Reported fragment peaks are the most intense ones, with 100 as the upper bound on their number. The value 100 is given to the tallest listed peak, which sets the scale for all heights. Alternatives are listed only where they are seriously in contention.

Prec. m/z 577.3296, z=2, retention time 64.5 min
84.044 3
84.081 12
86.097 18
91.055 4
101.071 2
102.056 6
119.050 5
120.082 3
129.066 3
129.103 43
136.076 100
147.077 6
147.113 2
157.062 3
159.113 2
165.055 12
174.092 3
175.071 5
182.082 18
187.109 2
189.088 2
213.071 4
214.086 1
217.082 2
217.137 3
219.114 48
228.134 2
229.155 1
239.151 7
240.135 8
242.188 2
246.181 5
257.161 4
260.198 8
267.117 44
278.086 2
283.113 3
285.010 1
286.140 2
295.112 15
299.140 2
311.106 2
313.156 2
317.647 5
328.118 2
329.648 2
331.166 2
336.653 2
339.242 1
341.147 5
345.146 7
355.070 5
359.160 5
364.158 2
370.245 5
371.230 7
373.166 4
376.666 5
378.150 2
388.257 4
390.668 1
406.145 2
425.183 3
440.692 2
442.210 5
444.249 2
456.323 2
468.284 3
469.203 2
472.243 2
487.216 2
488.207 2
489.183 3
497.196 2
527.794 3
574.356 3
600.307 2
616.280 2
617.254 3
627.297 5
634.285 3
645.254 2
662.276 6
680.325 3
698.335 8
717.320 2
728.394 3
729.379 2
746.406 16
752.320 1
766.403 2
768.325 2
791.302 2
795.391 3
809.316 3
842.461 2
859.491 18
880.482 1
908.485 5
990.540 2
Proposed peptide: [Gln->pyro-Glu]-QTDLKEPLKV, 85%
Chemical formula: C52H88N12O17; Calculated mass: 1152.6390 Da; Mass error: +4.9 ppm; Backbone bonds with an ion: 4 of 9; From protein: Glia-derived nexin (SERPINE2, P07093); Organism: Homo sapiens; Order not fixed by the main ion series: Q1-D3, L4-E6, K9-V10
Peak annotations:
mz,ion
86.097,immonium L/I
84.081,immonium K-NH3
698.335,b6
102.056,immonium E
246.181,y2
908.485,b8
84.044,a1
680.325,b6-H2O
795.391,b7
456.323,y4
101.071,immonium Q
328.118,b3
880.482,a8
229.155,y2-NH3

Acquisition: Organism(s): Homo sapiens. The sample: extract: MHC class I immunoprecipitated peptides. Protease digestion: not performed. Instrument of acquisition: orbitrap.